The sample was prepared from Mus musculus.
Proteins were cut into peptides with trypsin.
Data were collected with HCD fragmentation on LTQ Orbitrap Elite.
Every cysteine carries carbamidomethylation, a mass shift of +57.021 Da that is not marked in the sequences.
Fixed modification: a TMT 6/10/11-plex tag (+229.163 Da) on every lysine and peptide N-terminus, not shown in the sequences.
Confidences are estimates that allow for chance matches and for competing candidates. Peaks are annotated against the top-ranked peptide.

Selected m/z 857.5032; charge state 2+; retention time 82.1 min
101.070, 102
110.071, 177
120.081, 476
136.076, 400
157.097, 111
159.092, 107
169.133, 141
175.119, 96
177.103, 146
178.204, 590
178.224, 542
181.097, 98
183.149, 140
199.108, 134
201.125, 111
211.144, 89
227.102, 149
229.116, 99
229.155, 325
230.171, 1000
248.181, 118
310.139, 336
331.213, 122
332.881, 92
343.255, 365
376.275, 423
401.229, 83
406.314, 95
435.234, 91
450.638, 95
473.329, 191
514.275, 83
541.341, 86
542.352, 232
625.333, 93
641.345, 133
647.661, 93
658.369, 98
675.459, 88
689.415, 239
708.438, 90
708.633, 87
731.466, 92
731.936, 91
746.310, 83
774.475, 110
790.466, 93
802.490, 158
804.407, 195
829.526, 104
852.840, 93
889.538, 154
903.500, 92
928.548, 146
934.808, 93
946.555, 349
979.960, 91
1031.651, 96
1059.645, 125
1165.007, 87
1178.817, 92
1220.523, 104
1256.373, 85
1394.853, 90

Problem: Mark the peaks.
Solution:
101.070  imm(Q)
120.081  imm(F)
211.144  y2-H2O
229.155  y2
230.171  intact tag
343.255  b1
542.352  b3
689.415  b4
802.490  b5
889.538  b6
928.548  b7-H2O
946.555  b7
1031.651  a8
1059.645  b8

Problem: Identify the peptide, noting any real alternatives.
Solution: IAQFLSGIPETVPL
Chance of being right: 99%

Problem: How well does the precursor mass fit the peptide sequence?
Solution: Calculation gives m/z 857.5031, hence an error of +0.2 ppm.